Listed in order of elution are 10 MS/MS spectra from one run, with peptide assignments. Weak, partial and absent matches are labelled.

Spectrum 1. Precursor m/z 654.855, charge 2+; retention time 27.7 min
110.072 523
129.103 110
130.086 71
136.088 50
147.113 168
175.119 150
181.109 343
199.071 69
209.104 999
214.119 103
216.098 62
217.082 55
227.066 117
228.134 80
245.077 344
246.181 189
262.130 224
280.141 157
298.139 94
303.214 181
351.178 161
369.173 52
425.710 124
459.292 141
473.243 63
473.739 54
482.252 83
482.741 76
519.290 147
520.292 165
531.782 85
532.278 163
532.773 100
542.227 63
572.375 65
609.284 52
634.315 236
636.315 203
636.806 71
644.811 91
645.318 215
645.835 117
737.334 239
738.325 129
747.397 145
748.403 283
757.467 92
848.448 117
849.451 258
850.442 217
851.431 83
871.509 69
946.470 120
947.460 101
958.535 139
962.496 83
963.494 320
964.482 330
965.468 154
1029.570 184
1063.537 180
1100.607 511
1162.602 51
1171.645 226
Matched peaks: y1 = 147.11, y2 = 246.18, y4 = 459.29, y5 = 572.38, y7 = 757.47, y8 = 871.51, y9 = 958.54, y10 = 1029.57, y11 = 1100.61, y12 = 1171.65, b2 = 209.10, b3 = 280.14, b4 = 351.18, b7 = 609.28, b8 = 737.33, b8(2+) = 369.17, b9(2+) = 425.71, b10(2+) = 482.74, b11 = 1063.54, b11(2+) = 532.28, b12 = 1162.60, y1-H2O = 129.10, y1-NH3 = 130.09, b3-H2O = 262.13, a2 = 181.11, int NV = 214.12, int IN = 228.13, Imm-H = 110.07
Matches:
* HAAASNGQINVVK, 99%
PTMs: none
Bond coverage: 12 of 12
Source protein: Serine/threonine-protein phosphatase 6 regulatory ankyrin repeat subunit B (ANKRD44, Q8N8A2)
Looks chimeric with: EDVNTLDSEKR/2 at m/z 653.32, with y1 = 175.12, b2 = 245.08, y2 = 303.21, y4 = 519.29, y5 = 634.32, y6 = 747.40, y7 = 848.45, y8 = 962.50

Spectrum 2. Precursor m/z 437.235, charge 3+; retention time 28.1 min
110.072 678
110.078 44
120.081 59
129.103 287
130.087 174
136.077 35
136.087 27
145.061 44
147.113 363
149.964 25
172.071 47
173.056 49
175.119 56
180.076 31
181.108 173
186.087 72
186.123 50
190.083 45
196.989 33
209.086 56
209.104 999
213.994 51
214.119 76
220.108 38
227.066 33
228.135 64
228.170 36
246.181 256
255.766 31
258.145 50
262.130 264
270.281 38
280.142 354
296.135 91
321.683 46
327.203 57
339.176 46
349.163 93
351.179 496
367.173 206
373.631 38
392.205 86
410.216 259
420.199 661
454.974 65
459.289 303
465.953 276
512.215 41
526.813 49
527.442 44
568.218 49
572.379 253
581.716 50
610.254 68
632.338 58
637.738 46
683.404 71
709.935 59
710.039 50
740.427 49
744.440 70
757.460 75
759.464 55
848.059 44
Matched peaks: y1 = 147.11, y2 = 246.18, y4 = 459.29, y5 = 572.38, y7 = 757.46, b2 = 209.10, b3 = 280.14, b4 = 351.18, b7 = 610.25, y1-H2O = 129.10, y1-NH3 = 130.09, y2-H2O = 228.17, y6-NH3 = 683.40, y7-NH3 = 740.43, b3-H2O = 262.13, b5-H2O = 420.20, a2 = 181.11, int N(deam)G-CO = 145.06, int N(deam)G = 173.06, int GQ = 186.09, int NV-CO = 186.12, int NV = 214.12, int IN = 228.14, int INV = 327.20, Imm-H = 110.07
Matches:
* HAAASN(deam)GQINVVK, 99%
PTMs: deamidation on N6
Bond coverage: 9 of 12
Source protein: Serine/threonine-protein phosphatase 6 regulatory ankyrin repeat subunit B (ANKRD44, Q8N8A2)

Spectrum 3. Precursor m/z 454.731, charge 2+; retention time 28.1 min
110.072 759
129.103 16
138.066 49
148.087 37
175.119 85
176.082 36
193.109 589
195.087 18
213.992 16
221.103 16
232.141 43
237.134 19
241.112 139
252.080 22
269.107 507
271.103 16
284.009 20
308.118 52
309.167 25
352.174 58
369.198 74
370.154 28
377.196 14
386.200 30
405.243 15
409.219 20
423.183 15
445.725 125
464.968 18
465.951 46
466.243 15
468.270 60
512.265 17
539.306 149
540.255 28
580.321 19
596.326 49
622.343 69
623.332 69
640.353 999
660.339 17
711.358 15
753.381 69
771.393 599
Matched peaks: y1 = 175.12, y2 = 232.14, y3 = 369.20, y4 = 468.27, y5 = 539.31, y6 = 640.35, y7 = 771.39, y7(2+) = 386.20, b2 = 269.11, b3 = 370.15, b5 = 540.26, y3-NH3 = 352.17, y6-H2O = 622.34, y6-NH3 = 623.33, y7-H2O = 753.38, y7-H2O(2+) = 377.20, b4-H2O = 423.18, a2 = 241.11, a5 = 512.27, p-H2O(2+) = 445.73, int HG = 195.09, int VH = 237.13, int TAVH = 409.22, Imm-H = 110.07
Matches:
* HMTAVHGR, 99%
PTMs: none
Bond coverage: 7 of 7
Source protein: Serine/threonine-protein phosphatase 6 regulatory ankyrin repeat subunit B (ANKRD44, Q8N8A2)

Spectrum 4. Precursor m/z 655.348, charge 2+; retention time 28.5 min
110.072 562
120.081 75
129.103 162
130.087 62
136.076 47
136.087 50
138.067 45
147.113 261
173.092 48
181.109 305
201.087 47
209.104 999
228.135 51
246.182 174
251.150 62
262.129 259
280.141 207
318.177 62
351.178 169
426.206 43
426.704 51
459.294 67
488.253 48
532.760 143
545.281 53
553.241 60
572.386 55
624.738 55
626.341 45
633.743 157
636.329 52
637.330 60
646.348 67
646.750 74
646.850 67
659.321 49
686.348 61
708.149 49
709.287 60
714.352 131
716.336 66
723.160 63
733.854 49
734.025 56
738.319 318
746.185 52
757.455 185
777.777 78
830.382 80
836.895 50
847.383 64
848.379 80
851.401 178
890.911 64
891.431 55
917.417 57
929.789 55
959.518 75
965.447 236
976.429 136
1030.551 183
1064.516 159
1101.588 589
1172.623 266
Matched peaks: y1 = 147.11, y2 = 246.18, y4 = 459.29, y7 = 757.46, y9 = 959.52, y10 = 1030.55, y11 = 1101.59, y12 = 1172.62, b2 = 209.10, b3 = 280.14, b4 = 351.18, b6 = 553.24, b8 = 738.32, b9 = 851.40, b9(2+) = 426.21, b10 = 965.45, b11 = 1064.52, b11(2+) = 532.76, y1-H2O = 129.10, y1-NH3 = 130.09, b3-H2O = 262.13, a2 = 181.11, p-H2O(2+) = 646.35, int IN = 228.14, Imm-H = 110.07, p-H2O(2+) iso1 = 646.85
Matches:
* HAAASN(deam)GQINVVK, 99%
PTMs: deamidation on N6
Bond coverage: 10 of 12
Source protein: Serine/threonine-protein phosphatase 6 regulatory ankyrin repeat subunit B (ANKRD44, Q8N8A2)

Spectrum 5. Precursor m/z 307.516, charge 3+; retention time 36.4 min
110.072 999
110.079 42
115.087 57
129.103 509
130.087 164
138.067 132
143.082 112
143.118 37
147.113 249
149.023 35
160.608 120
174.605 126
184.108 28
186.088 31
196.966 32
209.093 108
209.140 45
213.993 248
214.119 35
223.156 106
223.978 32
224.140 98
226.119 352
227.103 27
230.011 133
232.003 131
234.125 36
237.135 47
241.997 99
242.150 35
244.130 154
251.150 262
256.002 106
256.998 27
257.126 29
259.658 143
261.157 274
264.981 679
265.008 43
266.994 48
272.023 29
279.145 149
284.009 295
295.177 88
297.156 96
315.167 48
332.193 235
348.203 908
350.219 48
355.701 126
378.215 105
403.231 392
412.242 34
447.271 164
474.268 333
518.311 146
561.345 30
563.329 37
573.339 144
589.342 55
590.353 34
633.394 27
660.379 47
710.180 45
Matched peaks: y1 = 147.11, y2 = 261.16, y3 = 332.19, y4 = 403.23, y5 = 474.27, y6 = 573.34, y7(2+) = 355.70, y8(2+) = 412.24, b3 = 348.20, b3(2+) = 174.61, b4 = 447.27, b4(2+) = 224.14, b5 = 518.31, b5(2+) = 259.66, b6 = 589.34, b6(2+) = 295.18, b7 = 660.38, y1-H2O = 129.10, y1-NH3 = 130.09, y2-NH3 = 244.13, y3-NH3 = 315.17, int AA-CO = 115.09, int AA = 143.08, int AN = 186.09, int HV-CO = 209.14, int AAA = 214.12, int LH-CO = 223.16, int HV = 237.14, int VAA = 242.15, int LH = 251.15, int AAN = 257.13, int LHV = 350.22, Imm-H = 110.07
Matches:
* PLHVAAANK, 99%
PTMs: none
Bond coverage: 8 of 8
Source protein: Serine/threonine-protein phosphatase 6 regulatory ankyrin repeat subunit B (ANKRD44, Q8N8A2)

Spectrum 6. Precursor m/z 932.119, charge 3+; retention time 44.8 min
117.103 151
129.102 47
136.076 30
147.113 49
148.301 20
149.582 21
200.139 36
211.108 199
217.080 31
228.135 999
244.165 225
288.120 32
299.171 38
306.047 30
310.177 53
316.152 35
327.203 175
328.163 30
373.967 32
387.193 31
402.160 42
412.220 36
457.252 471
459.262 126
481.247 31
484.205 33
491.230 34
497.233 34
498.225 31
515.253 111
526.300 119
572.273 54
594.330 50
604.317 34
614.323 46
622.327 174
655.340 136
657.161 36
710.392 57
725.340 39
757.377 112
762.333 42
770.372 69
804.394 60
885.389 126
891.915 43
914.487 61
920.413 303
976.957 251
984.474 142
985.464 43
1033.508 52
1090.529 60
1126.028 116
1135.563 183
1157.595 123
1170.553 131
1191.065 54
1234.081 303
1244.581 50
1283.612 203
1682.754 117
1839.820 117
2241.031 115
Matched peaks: y1 = 147.11, y2 = 244.17, y5 = 526.30, y6 = 655.34, y7 = 770.37, y8 = 885.39, y9 = 984.47, y10 = 1170.55, y13(2+) = 762.33, y16(2+) = 891.92, y17 = 1839.82, y17(2+) = 920.41, y18(2+) = 976.96, y19(2+) = 1033.51, y20(2+) = 1090.53, y21(2+) = 1126.03, y23(2+) = 1234.08, y24(2+) = 1283.61, b2 = 228.14, b3 = 327.20, b6 = 614.32, y1-H2O = 129.10, b2-NH3 = 211.11, b3-NH3 = 310.18, a2 = 200.14, int SE = 217.08, int SEA = 288.12, int ANL = 299.17, int VSE = 316.15
Matches:
* VQVSEANLIGTGTSEHWVDDEGPQPK via the M+1 peak, 90%
PTMs: none
Bond coverage: 17 of 25
Source protein: Neurogenic locus notch homolog protein 2 (NOTCH2, Q04721)

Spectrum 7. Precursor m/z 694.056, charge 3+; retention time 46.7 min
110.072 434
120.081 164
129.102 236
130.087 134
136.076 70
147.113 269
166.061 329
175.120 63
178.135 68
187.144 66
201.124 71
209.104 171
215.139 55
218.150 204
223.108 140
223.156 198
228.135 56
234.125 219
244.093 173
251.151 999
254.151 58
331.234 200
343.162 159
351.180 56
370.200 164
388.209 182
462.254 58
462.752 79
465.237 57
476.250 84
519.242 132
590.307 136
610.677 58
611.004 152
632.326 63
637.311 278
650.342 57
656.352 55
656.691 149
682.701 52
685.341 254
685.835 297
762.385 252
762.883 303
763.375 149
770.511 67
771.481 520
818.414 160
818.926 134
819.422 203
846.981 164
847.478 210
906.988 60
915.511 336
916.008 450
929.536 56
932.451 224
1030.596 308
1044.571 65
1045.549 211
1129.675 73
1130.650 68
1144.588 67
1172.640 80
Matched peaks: y1 = 147.11, y2 = 218.15, y3 = 331.23, y7 = 770.51, y9 = 1030.60, y10 = 1129.68, y16(2+) = 846.98, y17(2+) = 915.51, y17(3+) = 610.68, b2 = 251.15, b3 = 388.21, b9(2+) = 476.25, b11(2+) = 590.31, b14(2+) = 762.39, b15(2+) = 818.93, y1-H2O = 129.10, y1-NH3 = 130.09, y2-NH3 = 201.12, y17-NH3(2+) = 906.99, b3-H2O = 370.20, a2 = 223.16, int HA = 209.10, int LN = 228.14, Imm-H = 110.07, b14(2+) iso1 = 762.88, b15(2+) iso1 = 819.42, y16(2+) iso1 = 847.48, y17(2+) iso1 = 916.01
Matches:
* LHHAALNGHVEMVNLLLAK, 99%
PTMs: none
Bond coverage: 11 of 18
Source protein: Serine/threonine-protein phosphatase 6 regulatory ankyrin repeat subunit B (ANKRD44, Q8N8A2)

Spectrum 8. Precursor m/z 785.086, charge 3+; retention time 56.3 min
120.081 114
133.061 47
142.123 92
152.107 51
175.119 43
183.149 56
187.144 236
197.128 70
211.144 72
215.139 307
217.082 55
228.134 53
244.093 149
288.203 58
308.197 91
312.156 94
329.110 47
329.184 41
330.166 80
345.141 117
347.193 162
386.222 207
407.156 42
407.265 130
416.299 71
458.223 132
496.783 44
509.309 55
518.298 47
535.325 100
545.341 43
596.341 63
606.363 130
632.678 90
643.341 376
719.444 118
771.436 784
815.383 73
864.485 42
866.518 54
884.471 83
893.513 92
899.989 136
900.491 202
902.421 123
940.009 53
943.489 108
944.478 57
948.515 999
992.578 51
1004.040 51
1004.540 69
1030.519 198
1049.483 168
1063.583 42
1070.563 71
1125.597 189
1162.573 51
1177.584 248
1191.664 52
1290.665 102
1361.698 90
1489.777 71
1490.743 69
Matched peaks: no ion series assigned
Matches: no reliable match

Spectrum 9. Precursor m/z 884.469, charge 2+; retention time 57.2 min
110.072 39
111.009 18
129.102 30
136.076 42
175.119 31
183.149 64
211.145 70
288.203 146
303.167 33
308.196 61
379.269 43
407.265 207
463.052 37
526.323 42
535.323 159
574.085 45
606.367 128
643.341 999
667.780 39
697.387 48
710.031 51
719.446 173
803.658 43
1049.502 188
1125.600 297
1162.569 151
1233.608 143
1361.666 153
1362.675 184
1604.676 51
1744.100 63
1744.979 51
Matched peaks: y1 = 175.12, y2 = 288.20, y5 = 643.34, y9 = 1049.50, y10 = 1162.57, y11 = 1233.61, y12 = 1361.67, b3 = 308.20, b4 = 407.27, b5 = 535.32, b6 = 606.37, b7 = 719.45, b11 = 1125.60, a4 = 379.27, int PL-CO = 183.15, int PL = 211.15, y12 iso1 = 1362.68
Matches:
* PPLVQAIFSGDPEEIR, 99%
PTMs: none
Bond coverage: 8 of 15
Source protein: Serine/threonine-protein phosphatase 6 regulatory ankyrin repeat subunit B (ANKRD44, Q8N8A2)

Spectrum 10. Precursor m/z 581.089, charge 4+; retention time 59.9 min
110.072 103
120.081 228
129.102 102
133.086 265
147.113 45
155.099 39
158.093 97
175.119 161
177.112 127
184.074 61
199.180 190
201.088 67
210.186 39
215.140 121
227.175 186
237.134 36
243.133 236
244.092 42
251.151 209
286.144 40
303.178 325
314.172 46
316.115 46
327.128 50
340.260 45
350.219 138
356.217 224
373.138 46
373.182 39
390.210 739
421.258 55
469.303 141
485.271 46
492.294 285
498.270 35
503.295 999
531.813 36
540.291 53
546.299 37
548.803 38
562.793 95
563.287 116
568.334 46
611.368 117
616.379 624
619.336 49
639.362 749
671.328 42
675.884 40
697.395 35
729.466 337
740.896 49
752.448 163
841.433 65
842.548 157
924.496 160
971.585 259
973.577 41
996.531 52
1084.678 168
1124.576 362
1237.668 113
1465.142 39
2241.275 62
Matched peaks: y1 = 175.12, y3 = 303.18, y4 = 390.21, y5 = 503.30, y6 = 616.38, y7 = 729.47, y8 = 842.55, y9 = 971.59, y10 = 1084.68, b2 = 251.15, b3 = 350.22, b4 = 421.26, b5 = 492.29, b6 = 639.36, b7 = 752.45, b9 = 924.50, b10(2+) = 498.27, b11 = 1124.58, b11(2+) = 562.79, b12 = 1237.67, b12(2+) = 619.34, y1-NH3 = 158.09, y4-NH3 = 373.18, a6 = 611.37, int II-CO = 199.18, int AE = 201.09, int EI-CO = 215.14, int II = 227.18, int HV = 237.13, int EI = 243.13, int GDA = 244.09, int AEI = 314.17, int DAE = 316.12, int LLI = 340.26, int EII = 356.22, int GDAE = 373.14, int IIEL = 469.30, Imm-H = 110.07, Imm-F = 120.08
Matches:
* LHVAAFLGDAEIIELLILSGAR, 99%
PTMs: none
Bond coverage: 18 of 21
Source protein: Serine/threonine-protein phosphatase 6 regulatory ankyrin repeat subunit B (ANKRD44, Q8N8A2)

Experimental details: The analysed material came from Homo sapiens. Fragmentation | HCD.